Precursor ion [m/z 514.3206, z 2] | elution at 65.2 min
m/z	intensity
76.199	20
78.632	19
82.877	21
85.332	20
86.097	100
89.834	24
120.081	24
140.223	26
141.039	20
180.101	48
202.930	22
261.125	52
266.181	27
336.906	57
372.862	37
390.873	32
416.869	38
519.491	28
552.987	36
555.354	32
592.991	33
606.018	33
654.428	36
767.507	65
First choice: LM(ox)LVLGPLR (confidence 0.90)
PTMs: oxidation on M2
Monoisotopic mass: 1026.6260 Da
Cleavages seen: 3 of 8
Order not shown by the fragments: L1-M2, L5-R9
Ion assignments: 555.354 y5, 654.428 y6 +V, 767.507 y7 +L, 261.125 b2 +LM(ox), 86.097 immonium L/I

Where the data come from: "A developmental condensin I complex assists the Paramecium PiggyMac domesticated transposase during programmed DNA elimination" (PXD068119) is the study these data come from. Sample: Paramecium tetraurelia. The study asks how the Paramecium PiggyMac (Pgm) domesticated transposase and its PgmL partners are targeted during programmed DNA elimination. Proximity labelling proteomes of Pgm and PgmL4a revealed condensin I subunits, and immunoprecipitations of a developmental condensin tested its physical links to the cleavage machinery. Peptides were generated by digestion with trypsin. Acquisition instrument: timsTOF Pro 2.